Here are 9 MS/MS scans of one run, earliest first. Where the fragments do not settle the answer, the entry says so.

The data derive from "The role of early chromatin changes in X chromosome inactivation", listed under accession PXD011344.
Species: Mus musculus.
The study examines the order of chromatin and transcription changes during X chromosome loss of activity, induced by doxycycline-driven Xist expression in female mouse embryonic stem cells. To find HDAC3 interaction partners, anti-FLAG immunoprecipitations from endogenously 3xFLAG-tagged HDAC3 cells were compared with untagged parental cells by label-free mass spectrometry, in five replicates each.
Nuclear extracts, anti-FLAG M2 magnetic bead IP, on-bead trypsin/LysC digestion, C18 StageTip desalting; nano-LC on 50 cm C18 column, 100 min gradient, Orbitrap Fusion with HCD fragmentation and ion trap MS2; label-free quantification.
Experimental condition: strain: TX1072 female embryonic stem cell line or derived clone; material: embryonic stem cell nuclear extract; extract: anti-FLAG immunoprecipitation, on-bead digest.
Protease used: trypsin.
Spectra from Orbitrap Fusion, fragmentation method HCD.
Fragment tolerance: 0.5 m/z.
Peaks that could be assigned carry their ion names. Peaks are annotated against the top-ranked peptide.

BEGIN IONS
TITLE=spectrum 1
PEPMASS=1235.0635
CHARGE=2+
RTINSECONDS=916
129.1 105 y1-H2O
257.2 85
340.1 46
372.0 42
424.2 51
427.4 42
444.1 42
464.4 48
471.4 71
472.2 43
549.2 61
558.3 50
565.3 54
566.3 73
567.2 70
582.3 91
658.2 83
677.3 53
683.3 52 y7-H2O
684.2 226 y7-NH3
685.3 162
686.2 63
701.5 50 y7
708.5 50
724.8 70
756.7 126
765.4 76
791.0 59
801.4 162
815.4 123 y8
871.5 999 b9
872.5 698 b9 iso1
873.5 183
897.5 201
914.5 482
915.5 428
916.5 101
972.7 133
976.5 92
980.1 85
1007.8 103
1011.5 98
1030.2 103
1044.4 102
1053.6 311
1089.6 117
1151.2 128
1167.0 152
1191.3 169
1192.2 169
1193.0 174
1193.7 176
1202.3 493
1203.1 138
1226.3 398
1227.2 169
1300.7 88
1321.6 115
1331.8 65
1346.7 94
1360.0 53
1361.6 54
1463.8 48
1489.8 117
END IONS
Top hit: KEALDSLGGNYGDCTENGSDVPVK as its M+1 isotope
Chance of being right: 20%
Other candidates: KEALDSLGGN(+0.98)YGDCTENGSDVPVK - 20%; KEALDSLGGNYGDCTEN(+0.98)GSDVPVK - 10%; none of these - 50%
The 1 Da shift has two readings: isotope or deamidation.

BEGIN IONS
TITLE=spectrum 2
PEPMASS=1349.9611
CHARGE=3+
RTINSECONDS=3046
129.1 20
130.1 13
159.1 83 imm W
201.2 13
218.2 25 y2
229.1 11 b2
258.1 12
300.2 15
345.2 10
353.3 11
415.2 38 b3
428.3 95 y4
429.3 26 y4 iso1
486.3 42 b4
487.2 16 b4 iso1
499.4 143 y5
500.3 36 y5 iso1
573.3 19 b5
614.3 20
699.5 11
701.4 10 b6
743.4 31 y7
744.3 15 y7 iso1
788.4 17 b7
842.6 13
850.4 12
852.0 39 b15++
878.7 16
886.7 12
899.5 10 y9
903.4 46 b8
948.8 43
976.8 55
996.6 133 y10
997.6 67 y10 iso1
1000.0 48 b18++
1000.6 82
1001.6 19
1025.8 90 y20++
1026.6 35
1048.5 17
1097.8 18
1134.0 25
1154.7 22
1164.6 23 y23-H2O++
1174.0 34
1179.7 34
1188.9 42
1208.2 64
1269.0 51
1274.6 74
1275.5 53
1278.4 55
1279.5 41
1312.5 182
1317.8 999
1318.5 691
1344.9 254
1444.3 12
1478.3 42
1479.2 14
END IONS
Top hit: DLWASKSDNEETLGRPAQPPNAGESPHS(+79.97)PGVEDAPIAK
Chance of being right: 50%
Other candidates: DLWASKSDNEETLGRPAQPPNAGES(+79.97)PHSPGVEDAPIAK - 40%
Same sequence; the site is what is uncertain.
From protein: LIM domain and actin-binding protein 1 (Lima1, Q9ERG0); Protein positions: 461-498

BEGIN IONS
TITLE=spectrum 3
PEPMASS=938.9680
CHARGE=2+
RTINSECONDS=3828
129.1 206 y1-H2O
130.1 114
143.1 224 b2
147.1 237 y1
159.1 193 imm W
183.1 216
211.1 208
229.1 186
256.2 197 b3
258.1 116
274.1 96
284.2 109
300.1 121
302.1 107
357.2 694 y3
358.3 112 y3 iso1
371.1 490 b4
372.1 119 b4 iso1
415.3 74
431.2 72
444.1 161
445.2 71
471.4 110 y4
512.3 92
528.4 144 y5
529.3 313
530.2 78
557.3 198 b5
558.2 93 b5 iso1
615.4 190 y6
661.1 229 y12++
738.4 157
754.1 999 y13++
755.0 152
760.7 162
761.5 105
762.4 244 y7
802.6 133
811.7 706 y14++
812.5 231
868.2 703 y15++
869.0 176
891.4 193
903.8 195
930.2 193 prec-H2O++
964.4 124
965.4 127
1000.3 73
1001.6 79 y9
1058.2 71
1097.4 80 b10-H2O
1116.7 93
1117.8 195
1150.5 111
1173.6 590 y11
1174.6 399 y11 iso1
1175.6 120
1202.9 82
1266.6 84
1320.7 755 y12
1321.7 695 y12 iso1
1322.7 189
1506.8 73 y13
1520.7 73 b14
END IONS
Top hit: AAIDWFDGKE(-18.01)FSGNPIK
Chance of being right: 45%
Other candidates: AAIDWFD(-18.01)GKEFSGNPIK - 40%; none of these - 15%
Same sequence; the site is what is uncertain.

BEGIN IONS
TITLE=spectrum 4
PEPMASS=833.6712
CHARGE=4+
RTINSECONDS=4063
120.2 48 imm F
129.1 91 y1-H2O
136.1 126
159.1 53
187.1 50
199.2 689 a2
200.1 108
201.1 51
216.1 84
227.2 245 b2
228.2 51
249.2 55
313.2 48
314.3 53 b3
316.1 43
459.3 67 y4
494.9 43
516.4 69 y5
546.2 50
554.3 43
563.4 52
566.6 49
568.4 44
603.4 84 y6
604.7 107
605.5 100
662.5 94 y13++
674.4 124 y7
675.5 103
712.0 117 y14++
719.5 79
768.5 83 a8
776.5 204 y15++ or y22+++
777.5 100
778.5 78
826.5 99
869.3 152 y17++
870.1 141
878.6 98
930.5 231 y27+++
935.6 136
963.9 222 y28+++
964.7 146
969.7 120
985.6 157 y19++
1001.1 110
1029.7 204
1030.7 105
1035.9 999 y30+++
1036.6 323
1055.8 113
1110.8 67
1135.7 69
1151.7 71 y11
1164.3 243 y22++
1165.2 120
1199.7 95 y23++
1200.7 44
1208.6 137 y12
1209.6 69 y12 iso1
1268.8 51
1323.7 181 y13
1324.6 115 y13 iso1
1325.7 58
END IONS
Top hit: LISQTGPVHAPIFTMSVEVDGSNFEASGPSKK as its M+1 isotope
Chance of being right: 70%
Other candidates: LISQ(+0.98)TGPVHAPIFTMSVEVDGSNFEASGPSKK - 10%; none of these - 20%

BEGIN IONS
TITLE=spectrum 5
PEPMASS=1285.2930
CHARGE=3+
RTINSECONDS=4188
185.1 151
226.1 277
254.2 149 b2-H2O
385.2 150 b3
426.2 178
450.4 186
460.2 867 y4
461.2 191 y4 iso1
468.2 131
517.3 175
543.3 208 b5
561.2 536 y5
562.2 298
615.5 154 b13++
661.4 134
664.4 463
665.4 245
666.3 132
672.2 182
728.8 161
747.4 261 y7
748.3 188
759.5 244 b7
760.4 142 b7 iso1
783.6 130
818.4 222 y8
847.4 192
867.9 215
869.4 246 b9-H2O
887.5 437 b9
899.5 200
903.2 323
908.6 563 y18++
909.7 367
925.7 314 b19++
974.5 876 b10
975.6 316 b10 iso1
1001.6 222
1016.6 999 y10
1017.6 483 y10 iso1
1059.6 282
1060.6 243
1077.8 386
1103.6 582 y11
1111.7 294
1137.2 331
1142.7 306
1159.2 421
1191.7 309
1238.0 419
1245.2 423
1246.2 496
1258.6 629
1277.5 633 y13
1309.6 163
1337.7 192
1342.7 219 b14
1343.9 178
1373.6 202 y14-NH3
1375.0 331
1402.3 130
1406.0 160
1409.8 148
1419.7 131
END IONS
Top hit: RDISASEGASPASLMAM(+15.99)GTTSPQLSLSSSPTASVTPSTR as its M+1 isotope
Chance of being right: 45%
Other candidates: RDISASEGASPASLM(+15.99)AMGTTSPQLSLSSSPTASVTPSTR as its M+1 isotope - 40%
Same sequence; the site is what is uncertain.
From protein: Cytospin-A (Specc1l, Q2KN98); Protein positions: 954-992

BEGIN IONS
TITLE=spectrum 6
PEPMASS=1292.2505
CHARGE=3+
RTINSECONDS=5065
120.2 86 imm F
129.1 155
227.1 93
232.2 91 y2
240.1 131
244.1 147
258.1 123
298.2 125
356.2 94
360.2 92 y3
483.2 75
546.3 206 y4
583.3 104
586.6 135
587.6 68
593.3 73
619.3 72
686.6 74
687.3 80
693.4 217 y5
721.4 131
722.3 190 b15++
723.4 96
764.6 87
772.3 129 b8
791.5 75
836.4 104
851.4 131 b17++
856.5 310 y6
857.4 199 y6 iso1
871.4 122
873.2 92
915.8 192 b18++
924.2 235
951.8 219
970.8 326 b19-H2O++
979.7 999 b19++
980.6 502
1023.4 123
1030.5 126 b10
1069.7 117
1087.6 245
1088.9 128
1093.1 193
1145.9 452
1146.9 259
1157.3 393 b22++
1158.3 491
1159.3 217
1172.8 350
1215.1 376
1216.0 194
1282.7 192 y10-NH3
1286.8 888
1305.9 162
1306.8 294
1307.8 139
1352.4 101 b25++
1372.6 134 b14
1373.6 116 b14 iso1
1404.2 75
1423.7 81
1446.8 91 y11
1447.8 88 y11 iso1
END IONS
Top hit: ASAEAREGEEAAAEAEEKQPEEDFQCIVYFWQGR as its M+1 isotope
Chance of being right: 50%
Other candidates: ASAEAREGEEAAAEAEEKQ(+0.98)PEEDFQCIVYFWQGR - 35%; none of these - 15%
The 1 Da shift has two readings: isotope or deamidation.
From protein: Protein flightless-1 homolog (Flii, Q9JJ28); Protein positions: 959-992

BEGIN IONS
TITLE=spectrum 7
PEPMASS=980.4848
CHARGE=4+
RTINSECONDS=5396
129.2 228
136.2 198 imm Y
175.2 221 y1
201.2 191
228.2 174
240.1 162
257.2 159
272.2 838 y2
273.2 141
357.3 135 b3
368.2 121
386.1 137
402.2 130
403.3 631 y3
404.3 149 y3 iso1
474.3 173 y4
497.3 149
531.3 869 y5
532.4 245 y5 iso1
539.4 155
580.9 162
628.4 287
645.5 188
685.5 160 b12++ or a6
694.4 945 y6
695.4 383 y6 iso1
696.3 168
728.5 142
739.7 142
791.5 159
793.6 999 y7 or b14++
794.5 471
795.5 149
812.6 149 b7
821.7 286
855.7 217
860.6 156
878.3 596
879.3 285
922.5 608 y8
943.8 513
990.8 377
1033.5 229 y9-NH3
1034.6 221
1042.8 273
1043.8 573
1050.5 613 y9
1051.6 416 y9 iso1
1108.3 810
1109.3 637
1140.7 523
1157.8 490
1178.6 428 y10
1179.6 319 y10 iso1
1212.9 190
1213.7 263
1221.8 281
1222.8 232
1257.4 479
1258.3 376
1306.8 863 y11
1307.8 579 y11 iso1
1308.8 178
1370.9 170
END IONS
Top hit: LKDIN(+0.98)KVAEDLESEGLMAEEVQAVQQQEVYGAMPR
Chance of being right: 45%
Other candidates: LKDINKVAEDLESEGLMAEEVQAVQ(+0.98)QQEVYGAMPR - 15%; LKDINKVAEDLESEGLMAEEVQAVQQQ(+0.98)EVYGAMPR - 10%; LKDINKVAEDLESEGLMAEEVQAVQQ(+0.98)QEVYGAMPR - 10%; none of these - 20%
Same sequence; the site is what is uncertain.

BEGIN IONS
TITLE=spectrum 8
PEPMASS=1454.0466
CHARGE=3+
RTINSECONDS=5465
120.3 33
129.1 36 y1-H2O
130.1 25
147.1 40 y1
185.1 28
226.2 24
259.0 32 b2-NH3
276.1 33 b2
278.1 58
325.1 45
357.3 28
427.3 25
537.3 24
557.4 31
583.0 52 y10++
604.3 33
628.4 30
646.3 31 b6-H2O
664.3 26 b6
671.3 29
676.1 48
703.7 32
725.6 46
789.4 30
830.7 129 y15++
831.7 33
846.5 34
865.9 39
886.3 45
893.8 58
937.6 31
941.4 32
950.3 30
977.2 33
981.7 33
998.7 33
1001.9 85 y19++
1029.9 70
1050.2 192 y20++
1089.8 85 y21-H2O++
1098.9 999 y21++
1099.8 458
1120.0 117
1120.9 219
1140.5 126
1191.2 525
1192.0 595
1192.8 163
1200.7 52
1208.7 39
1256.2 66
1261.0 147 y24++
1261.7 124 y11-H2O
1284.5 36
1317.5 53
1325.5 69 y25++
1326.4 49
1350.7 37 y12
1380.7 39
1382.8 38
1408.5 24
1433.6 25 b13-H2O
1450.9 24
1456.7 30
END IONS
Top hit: FQN(+0.98)SSVEDDDDVVFIEPVQPPPSSAPLVADQRPITFTSSK
Chance of being right: 45%
Other candidates: FQNSSVEDDDDVVFIEPVQPPPSSAPLVADQRPITFTSSK as its M+1 isotope - 30%; FQNSSVEDDDDVVFIEPVQ(+0.98)PPPSSAPLVADQRPITFTSSK - 5%; none of these - 20%

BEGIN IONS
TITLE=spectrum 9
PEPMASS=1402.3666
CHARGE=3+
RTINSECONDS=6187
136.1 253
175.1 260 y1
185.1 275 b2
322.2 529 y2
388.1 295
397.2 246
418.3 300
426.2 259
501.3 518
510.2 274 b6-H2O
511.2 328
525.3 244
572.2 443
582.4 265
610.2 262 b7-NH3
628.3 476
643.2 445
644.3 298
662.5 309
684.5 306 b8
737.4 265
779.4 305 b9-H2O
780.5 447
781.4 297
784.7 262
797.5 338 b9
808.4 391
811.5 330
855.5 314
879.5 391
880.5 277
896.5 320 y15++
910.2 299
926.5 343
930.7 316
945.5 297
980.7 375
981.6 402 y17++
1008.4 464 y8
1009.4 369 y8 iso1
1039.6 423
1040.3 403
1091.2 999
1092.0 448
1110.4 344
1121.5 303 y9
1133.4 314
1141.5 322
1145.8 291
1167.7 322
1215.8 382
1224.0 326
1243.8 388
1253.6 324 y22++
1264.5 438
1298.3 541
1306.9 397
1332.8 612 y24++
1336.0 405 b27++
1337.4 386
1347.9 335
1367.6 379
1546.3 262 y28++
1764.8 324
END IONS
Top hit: LAGGNDVGIFVAGIQEGTSAEQEGLQEGDQILKVNTQ(+0.98)DFR
Chance of being right: 45%
Other candidates: LAGGNDVGIFVAGIQEGTSAEQEGLQEGDQILKVN(+0.98)TQDFR - 40%; none of these - 15%
Same sequence; the site is what is uncertain.
From protein: Tight junction protein 2 (Tjp2, Q9Z0U1); Protein positions: 505-544